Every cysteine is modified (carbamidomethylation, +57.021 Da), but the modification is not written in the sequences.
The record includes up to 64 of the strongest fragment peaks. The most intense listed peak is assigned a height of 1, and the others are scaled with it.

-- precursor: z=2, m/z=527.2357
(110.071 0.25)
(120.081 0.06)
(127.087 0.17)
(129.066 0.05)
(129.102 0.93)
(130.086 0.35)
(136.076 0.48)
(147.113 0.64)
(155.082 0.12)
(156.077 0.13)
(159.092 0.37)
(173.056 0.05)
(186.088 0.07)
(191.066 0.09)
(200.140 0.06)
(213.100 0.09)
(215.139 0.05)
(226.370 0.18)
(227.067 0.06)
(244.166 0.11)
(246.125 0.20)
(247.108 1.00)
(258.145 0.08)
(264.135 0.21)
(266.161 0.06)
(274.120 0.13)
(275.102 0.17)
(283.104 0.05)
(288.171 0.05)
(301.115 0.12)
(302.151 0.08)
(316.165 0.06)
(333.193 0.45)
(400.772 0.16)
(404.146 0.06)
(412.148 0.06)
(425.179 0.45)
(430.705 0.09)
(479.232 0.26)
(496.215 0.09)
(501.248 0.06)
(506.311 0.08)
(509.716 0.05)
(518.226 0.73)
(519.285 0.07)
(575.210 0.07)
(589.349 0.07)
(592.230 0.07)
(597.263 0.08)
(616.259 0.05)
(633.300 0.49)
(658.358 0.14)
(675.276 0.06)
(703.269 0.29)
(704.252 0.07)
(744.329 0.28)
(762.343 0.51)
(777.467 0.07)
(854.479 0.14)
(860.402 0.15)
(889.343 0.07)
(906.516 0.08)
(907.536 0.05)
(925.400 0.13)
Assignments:
129.10 y1-H2O
130.09 y1-NH3
136.08 imm Y
147.11 y1
159.09 imm W
173.06 internal DG
186.09 internal GQ
264.14 a2
274.12 b2-H2O
275.10 b2-NH3
301.12 internal DGQ
316.17 y2-NH3
333.19 y2
404.15 b3-NH3
501.25 y4-NH3
518.23 precursor-H2O^2+
575.21 b5-H2O
633.30 y5
703.27 b6-H2O
704.25 b6-NH3
744.33 y6-H2O
762.34 y6
889.34 b7-H2O
925.40 y7
Plausible peptides:
1) QYEDGQWK | 0.99
Modifications: none | Molecular formula: C47H64N12O16 | Calculated monoisotopic mass: 1052.4563 Da | Matched intensity: 57% | Bond coverage: 5 of 7 | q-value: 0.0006 | Source protein: Myosin phosphatase Rho-interacting protein (MPRIP, Q6WCQ1) | Residues whose order the peaks leave open: D4-Q6

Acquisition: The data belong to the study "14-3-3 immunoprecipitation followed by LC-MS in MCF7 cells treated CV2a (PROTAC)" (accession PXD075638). The sample was obtained from Homo sapiens. Sample conditions: strain: MCF7; material: cells; extract: pan-14-3-3 immunoprecipitation. Peptides were generated by digestion with trypsin. Instrument used: Orbitrap Exploris 480. Fragmentation used: HCD.